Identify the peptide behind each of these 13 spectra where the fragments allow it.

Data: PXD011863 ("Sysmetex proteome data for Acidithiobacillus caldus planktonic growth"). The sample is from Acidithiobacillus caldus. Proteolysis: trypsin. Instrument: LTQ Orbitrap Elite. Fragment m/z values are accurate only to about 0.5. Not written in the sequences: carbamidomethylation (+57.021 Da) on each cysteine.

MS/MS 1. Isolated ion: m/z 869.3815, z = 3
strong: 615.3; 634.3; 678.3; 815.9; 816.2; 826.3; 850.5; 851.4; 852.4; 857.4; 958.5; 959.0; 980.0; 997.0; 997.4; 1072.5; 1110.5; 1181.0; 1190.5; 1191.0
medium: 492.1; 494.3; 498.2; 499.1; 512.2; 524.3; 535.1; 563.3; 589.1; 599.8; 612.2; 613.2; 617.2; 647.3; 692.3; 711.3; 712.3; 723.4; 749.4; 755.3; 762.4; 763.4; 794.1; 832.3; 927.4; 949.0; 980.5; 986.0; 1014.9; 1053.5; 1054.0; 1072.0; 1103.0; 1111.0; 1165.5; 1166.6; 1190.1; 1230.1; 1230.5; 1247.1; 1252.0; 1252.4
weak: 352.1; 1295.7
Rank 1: no confident match

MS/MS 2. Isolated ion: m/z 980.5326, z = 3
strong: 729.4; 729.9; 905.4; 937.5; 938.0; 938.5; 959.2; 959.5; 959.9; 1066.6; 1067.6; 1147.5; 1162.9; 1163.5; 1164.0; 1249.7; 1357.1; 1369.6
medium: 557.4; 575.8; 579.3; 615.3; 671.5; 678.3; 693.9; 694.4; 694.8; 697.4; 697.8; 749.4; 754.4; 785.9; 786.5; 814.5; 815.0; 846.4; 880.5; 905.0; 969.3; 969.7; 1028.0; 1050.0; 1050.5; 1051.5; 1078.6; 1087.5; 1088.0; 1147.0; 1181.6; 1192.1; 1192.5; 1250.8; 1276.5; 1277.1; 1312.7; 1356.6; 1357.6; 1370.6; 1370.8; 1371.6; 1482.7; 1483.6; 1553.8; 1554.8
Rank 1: RPIVIPM[+15.9949]DIVVHAIGMDPNALNPEIAK
Assignment confidence: 98%
PTMs: oxidation on M7
Precursor error: -0.4 ppm
Interpreted peaks: 557.4 [y5] | 575.8 [b10++] | 579.3 [b5] | 671.5 [y6] | 693.9 [b12++] | 729.4 [b13++] | 785.9 [b14++] | 814.5 [b15++] | 938.0 [b17++] | 1050.0 [y20-H2O++] | 1066.6 [y10] | 1067.6 [y10 isotope] | 1078.6 [b20++] | 1181.6 [y11] | 1192.1 [b22++] | 1249.7 [b11] | 1250.8 [b11 isotope] | 1312.7 [y12] | 1369.6 [y13] | 1370.6 [y13 isotope] | 1482.7 [y14] | 1553.8 [y15] | 1554.8 [y15 isotope]

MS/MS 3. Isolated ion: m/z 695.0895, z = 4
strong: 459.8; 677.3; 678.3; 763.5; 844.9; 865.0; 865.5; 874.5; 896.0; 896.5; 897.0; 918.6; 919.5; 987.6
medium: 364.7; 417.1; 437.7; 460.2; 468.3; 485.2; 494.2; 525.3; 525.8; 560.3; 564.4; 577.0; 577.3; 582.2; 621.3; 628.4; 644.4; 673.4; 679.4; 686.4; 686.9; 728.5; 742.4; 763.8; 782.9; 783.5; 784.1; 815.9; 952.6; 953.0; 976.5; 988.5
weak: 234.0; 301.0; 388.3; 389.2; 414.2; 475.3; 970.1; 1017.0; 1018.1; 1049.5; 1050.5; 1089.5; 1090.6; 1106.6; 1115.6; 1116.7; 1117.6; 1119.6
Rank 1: TTDVTGAVELPEGVEMVMPGDNIQFK
Assignment confidence: 90%
PTMs: none
Precursor error: -0.4 ppm
From protein: Elongation factor Tu (tuf, A0A1E7YQP0)
Protein's organism: Acidithiobacillus caldus
Interpreted peaks: 417.1 [b4] | 459.8 [y8++] | 525.3 [y9++] | 628.4 [b7-H2O] | 782.9 [y14++] | 865.0 [b17++] | 874.5 [b9] | 896.0 [y16++] | 918.6 [y8] | 919.5 [y8 isotope] | 952.6 [y17++] | 970.1 [b19-H2O++] | 987.6 [b10] | 988.5 [b10 isotope] | 1017.0 [y18++] | 1049.5 [y9]

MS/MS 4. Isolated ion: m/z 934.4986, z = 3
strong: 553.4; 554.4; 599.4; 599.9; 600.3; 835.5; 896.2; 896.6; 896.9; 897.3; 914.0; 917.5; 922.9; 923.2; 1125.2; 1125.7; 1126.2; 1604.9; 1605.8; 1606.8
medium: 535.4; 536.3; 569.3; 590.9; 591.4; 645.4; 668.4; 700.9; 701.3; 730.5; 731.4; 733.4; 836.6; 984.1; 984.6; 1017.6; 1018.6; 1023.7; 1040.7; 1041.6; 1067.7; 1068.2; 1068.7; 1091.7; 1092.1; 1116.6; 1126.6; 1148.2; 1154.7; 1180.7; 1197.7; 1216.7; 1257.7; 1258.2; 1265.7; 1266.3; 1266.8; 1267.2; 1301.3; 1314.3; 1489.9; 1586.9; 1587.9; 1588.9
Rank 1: DRVHITIPAASINTDYPLRDQHLR
Assignment confidence: 90%
PTMs: none
Precursor error: +0.3 ppm
From protein: Lipid/polyisoprenoid-binding YceI-like domain-containing protein (BAE27_12150, A0A1E7YTI2)
Protein's organism: Acidithiobacillus caldus
Interpreted peaks: 535.4 [y4-H2O] | 553.4 [y4] | 554.4 [y4 isotope] | 599.4 [y9++] | 668.4 [y5] | 835.5 [b7] | 836.6 [b7 isotope] | 896.2 [y23+++] | 984.1 [y17++] | 1017.6 [y8-NH3] | 1018.6 [y8-NH3 isotope] | 1040.7 [y18++] | 1067.7 [b19++] | 1125.2 [b20++] | 1197.7 [y9] | 1265.7 [y22++] | 1314.3 [b23++] | 1489.9 [b14] | 1586.9 [b15-H2O] | 1587.9 [b15-H2O isotope] | 1604.9 [b15] | 1605.8 [b15 isotope]

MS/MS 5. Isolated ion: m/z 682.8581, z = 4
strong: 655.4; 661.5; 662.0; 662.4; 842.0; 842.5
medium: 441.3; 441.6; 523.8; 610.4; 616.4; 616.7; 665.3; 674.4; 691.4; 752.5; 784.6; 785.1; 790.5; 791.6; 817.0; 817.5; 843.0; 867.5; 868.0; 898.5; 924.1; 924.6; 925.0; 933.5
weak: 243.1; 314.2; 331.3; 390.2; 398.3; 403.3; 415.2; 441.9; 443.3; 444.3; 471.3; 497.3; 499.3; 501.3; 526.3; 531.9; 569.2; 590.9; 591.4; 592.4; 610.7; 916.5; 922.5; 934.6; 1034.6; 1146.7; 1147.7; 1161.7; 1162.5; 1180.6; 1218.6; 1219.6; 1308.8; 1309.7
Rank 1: WYNNIGGQIDFVPLQPTAKPGGDIK
Assignment confidence: 90%
PTMs: none
Precursor error: +0.5 ppm
Interpreted peaks: 441.6 [y13+++] | 471.3 [y5-H2O] | 569.2 [y6-NH3] | 661.5 [y13++] | 691.4 [b5] | 784.6 [y15++] | 842.0 [y16++] | 898.5 [y17++] | 916.5 [b8-NH3] | 933.5 [b8] | 934.6 [b8 isotope] | 1161.7 [b10] | 1162.5 [b10 isotope]

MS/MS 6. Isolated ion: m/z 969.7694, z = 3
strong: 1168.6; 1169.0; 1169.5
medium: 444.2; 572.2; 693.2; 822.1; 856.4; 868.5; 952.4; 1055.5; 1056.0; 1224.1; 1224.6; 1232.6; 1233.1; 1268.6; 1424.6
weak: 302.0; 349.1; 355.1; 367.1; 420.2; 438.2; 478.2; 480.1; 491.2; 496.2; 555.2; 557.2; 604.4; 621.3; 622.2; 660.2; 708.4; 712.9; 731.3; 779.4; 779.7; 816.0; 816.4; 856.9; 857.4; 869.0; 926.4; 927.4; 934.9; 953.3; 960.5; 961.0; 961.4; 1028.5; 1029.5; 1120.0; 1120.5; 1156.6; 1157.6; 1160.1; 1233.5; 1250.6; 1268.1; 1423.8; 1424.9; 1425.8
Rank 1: DADAAQPEPNWQEQAEQYRNDYLR
Assignment confidence: 90%
PTMs: none
Precursor error: +0.3 ppm
From protein: Protein GrpE (grpE, A0A1E7YX74)
Protein's organism: Acidithiobacillus caldus
Interpreted peaks: 444.2 [b5] | 555.2 [b6-NH3] | 572.2 [b6] | 856.9 [y13++] | 1056.0 [y16++] | 1120.0 [y17++] | 1169.0 [y18++] | 1224.1 [y19-NH3++ or y19-H2O++] | 1232.6 [y19++] | 1268.1 [y20++]

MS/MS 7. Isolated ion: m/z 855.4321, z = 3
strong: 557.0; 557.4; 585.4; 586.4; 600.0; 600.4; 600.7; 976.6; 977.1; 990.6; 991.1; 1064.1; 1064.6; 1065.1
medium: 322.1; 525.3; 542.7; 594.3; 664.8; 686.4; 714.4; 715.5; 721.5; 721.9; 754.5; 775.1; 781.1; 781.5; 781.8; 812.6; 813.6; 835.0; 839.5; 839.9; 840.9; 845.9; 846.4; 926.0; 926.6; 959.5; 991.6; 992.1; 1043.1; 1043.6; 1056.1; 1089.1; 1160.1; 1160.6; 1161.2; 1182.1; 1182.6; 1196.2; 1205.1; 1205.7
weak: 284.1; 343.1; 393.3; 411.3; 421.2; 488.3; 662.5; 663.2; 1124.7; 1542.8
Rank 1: [-17.0265]-QLPVSGSDEARINRVTGSEPGANAR
Assignment confidence: 90%
PTMs: cyclisation to pyroglutamate on the N-terminus
Precursor error: +0.2 ppm
From protein: Carboxysome shell protein (BAE27_10680, A0A1E7YL28)
Protein's organism: Acidithiobacillus caldus
Interpreted peaks: 322.1 [b3] | 343.1 [y3-NH3] | 393.3 [a4] | 421.2 [b4] | 488.3 [y5] | 557.0 [y16+++] | 585.4 [y6] | 586.4 [y6 isotope] | 600.0 [y17+++] | 664.8 [y13++] | 686.4 [y20+++] | 714.4 [y7] | 715.5 [y21+++] | 721.5 [y14++] | 835.0 [y16++] | 926.0 [b18++] | 959.5 [y10] | 990.6 [b19++] | 1160.1 [b23++]

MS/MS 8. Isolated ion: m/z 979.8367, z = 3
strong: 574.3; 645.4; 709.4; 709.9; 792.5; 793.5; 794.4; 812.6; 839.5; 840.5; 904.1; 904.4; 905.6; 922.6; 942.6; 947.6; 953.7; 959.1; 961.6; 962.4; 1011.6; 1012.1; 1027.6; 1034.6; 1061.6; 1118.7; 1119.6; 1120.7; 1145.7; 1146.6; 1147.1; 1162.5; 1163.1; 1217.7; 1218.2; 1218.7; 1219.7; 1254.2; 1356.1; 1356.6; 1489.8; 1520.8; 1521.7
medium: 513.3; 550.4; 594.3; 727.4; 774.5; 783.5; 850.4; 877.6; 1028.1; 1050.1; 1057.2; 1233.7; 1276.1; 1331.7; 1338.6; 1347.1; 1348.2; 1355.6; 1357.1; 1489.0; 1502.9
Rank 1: ELQTLTLAVDDHLAPQSEAIFAAADAAR
Assignment confidence: 90%
PTMs: none
Precursor error: +0.1 ppm
From protein: Probable cytosol aminopeptidase (pepA, A0A1E7YQ04)
Protein's organism: Acidithiobacillus caldus
Interpreted peaks: 574.3 [y6] | 645.4 [y7] | 709.4 [y14++] | 774.5 [y8-H2O] | 792.5 [y8] | 793.5 [y8 isotope] | 1034.6 [y20++] | 1147.1 [b21++] | 1218.2 [b23++] | 1233.7 [y24++] | 1347.1 [b26++] | 1520.8 [b14] | 1521.7 [b14 isotope]

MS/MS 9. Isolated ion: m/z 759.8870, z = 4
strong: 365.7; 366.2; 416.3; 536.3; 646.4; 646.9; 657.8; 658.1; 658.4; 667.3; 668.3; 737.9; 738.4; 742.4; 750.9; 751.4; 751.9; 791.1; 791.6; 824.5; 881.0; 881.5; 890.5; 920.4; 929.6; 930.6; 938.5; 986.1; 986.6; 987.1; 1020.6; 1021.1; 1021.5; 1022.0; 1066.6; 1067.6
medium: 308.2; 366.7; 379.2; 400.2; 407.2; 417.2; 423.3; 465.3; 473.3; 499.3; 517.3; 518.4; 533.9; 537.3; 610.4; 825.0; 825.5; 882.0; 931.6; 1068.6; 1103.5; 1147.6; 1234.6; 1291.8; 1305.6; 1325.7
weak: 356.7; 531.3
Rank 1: [-17.0265]-QTGHEMPSSKPILEINPQHPMLAQIEK
Assignment confidence: 90%
PTMs: cyclisation to pyroglutamate on the N-terminus
Precursor error: -0.6 ppm
From protein: Chaperone protein HtpG (htpG, A0A1E7YLV1)
Protein's organism: Acidithiobacillus caldus
Interpreted peaks: 379.2 [a4] | 407.2 [b4] | 465.3 [y8++] | 499.3 [y4-H2O] | 517.3 [y4] | 518.4 [y4 isotope] | 536.3 [b5] | 537.3 [b5 isotope] | 646.4 [y11++] | 657.8 [y17+++ or b18+++] | 667.3 [b6] | 668.3 [b6 isotope] | 750.9 [b14-H2O++ or y13-H2O++] | 791.1 [y21+++] | 824.5 [y14++] | 881.0 [y15++] | 920.4 [b9-H2O] | 929.6 [y8] | 930.6 [y8 isotope] | 938.5 [b9] | 986.1 [y17++ or b18++] | 1066.6 [b10 or y9] | 1103.5 [b20++] | 1291.8 [y11]

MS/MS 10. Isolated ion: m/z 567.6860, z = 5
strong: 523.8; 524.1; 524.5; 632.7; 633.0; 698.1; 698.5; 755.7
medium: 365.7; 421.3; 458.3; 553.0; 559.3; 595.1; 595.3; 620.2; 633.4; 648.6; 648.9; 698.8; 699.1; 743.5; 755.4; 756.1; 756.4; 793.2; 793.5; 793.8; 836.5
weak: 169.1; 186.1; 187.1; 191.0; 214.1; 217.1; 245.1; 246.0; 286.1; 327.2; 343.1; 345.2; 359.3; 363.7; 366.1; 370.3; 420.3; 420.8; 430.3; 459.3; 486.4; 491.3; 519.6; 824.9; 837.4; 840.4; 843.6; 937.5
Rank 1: IMNVLGDPVDGKGEVQCDQRTPIHR
Assignment confidence: 90%
PTMs: only the fixed ones
Precursor error: -1.0 ppm
From protein: ATP synthase subunit beta (atpD, A0A1E7YWP9)
Protein's organism: Acidithiobacillus caldus
Interpreted peaks: 217.1 [a2] | 245.1 [b2] | 359.3 [b3] | 430.3 [a4] | 458.3 [b4] | 459.3 [b4 isotope] | 620.2 [b12++] | 633.0 [y16+++] | 648.9 [b13++] | 698.5 [y18+++] | 743.5 [b7] | 755.7 [y20+++] | 793.2 [y21+++]

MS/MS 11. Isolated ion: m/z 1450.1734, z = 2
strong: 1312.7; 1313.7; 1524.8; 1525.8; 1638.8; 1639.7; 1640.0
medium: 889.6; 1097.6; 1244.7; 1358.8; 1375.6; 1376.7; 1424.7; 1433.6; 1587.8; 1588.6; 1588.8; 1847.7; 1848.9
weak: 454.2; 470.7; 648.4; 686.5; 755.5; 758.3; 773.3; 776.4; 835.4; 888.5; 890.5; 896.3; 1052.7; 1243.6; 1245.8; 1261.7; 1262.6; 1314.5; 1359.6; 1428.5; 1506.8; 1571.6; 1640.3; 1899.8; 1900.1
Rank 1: NVMEQVADNLFNPDPYYIQGGDMIR
Assignment confidence: 90%
PTMs: none
Precursor error: +0.2 ppm
Interpreted peaks: 648.4 [y6] | 755.5 [b7-NH3] | 776.4 [y7] | 889.6 [y8] | 890.5 [y8 isotope] | 1097.6 [b10-NH3] | 1243.6 [b11-H2O] | 1244.7 [b11-NH3] | 1245.8 [b11-NH3 isotope] | 1261.7 [b11] | 1262.6 [b11 isotope] | 1312.7 [y11] | 1313.7 [y11 isotope] | 1375.6 [b12] | 1506.8 [y13-H2O] | 1524.8 [y13] | 1525.8 [y13 isotope] | 1587.8 [b14] | 1638.8 [y14] | 1639.7 [y14 isotope] | 1847.7 [b16] | 1848.9 [b16 isotope]

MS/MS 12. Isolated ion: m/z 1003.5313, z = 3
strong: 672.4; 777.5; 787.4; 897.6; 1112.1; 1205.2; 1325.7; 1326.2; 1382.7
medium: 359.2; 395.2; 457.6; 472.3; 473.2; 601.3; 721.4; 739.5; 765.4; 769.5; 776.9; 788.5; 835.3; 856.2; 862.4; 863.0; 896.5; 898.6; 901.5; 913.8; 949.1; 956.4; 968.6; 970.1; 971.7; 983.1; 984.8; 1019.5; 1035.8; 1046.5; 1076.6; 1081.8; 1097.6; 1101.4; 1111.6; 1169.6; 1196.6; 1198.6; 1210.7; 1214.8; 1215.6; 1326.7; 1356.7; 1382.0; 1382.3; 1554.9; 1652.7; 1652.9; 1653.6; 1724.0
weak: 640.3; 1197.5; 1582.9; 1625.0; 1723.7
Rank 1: VLAQDLVDEATGEVIVAANEALDAEILAR
Assignment confidence: 90%
PTMs: none
Precursor error: +0.2 ppm
Interpreted peaks: 359.2 [y3] | 395.2 [b4-NH3] | 472.3 [y4] | 601.3 [y5] | 640.3 [b6] | 672.4 [y6] | 739.5 [b7] | 769.5 [y7-H2O] | 777.5 [b15++] | 787.4 [y7] | 788.5 [y7 isotope] | 862.4 [b17++] | 971.7 [y9] | 1019.5 [b20++] | 1112.1 [b22++] | 1196.6 [y11-H2O] | 1197.5 [y11-H2O isotope] | 1214.8 [y11] | 1326.2 [b26++] | 1356.7 [y13] | 1382.3 [b27++] | 1652.9 [b16] | 1724.0 [b17]

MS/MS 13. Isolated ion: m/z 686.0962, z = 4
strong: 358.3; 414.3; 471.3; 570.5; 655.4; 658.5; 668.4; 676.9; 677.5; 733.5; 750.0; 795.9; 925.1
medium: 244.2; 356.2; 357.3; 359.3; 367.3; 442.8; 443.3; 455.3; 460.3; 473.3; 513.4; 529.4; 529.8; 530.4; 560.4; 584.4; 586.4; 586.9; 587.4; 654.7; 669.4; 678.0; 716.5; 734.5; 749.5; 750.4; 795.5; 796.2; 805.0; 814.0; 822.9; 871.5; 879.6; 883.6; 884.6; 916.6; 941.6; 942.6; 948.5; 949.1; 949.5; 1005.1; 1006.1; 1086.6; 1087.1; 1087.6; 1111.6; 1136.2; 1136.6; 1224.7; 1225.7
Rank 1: GAPTYYQHMLYISTGPDLYVLNPK
Assignment confidence: 90%
PTMs: none
Precursor error: -0.5 ppm
From protein: TetH (tetH, A4ZV25)
Protein's organism: Acidithiobacillus caldus
Interpreted peaks: 244.2 [y2] | 358.3 [y3] | 359.3 [y3 isotope] | 367.3 [y6++] | 471.3 [y4] | 529.8 [y9++] | 570.5 [y5] | 716.5 [y6-NH3] | 733.5 [y6] | 734.5 [y6 isotope] | 805.0 [b14-H2O++] | 814.0 [b14++] | 948.5 [b17++] | 1005.1 [b18++] | 1086.6 [b19++] | 1136.2 [b20++]